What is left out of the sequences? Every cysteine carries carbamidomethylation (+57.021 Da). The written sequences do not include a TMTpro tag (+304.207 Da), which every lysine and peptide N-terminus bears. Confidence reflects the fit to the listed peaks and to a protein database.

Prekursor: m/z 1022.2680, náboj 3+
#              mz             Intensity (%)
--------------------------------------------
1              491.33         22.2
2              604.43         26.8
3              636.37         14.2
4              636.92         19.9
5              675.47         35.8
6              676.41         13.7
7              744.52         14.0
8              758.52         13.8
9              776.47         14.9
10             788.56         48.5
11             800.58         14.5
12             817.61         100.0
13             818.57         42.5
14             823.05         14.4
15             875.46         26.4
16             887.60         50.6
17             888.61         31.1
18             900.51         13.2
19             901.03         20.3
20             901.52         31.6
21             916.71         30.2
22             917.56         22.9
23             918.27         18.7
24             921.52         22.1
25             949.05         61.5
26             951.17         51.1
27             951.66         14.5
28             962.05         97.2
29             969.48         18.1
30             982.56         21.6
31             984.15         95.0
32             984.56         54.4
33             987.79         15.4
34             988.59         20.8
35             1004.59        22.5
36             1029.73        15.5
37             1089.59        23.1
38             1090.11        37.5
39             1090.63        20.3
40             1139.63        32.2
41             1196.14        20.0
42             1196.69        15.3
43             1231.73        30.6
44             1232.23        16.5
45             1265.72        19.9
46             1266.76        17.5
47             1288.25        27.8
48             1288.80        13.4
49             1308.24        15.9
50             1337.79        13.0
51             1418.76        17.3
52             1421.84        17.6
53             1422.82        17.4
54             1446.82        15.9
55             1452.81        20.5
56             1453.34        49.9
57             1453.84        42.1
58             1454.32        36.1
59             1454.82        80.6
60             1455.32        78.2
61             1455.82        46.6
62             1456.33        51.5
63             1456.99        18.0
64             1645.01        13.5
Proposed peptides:
  SVLALVTNYGVEQDELLVPLRK: high
Molecular formula: C127[13C]14H236N30[15N]4O40 | Theoretical neutral mass: 3063.7829 Da | Precursor mass error: -0.2 ppm | Cleavages seen: 14 of 21 | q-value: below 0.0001 | Protein match: ThiJ/PfpI family protein (KY5_7525, A0A291QM52) | Location: 10-31 | Organism: Streptomyces formicae | Measured neutral mass: 3063.782 Da
Assignments: 817.61: y(4), 916.71: y(5), 1029.73: y(6), 901.03: y(13)++, 982.56: y(14)++, 1089.59: y(16)++, 1139.63: y(17)++, 1196.14: y(18)++, 491.33: b(2), 604.43: b(3), 675.47: b(4), 788.56: b(5), 887.60: b(6), 988.59: b(7), 1265.72: b(9), 1421.84: b(11), 962.05: b(15)++, 1308.24: b(21)++, 800.58: y(4)-NH3, 676.41: b(4) M+1, 818.57: y(4) M+1, 888.61: b(6) M+1, 1266.76: b(9) M+1, 1422.82: b(11) M+1

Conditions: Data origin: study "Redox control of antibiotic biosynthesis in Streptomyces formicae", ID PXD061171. Species: Streptomyces formicae. The sample: material: whole-cell biomass; medium: SFM agar; time: 5 days growth. The proteins had been digested by trypsin. MS instrument: Orbitrap Eclipse | fragmentation: CID. MS2 resolution: low (0.5 m/z tolerance).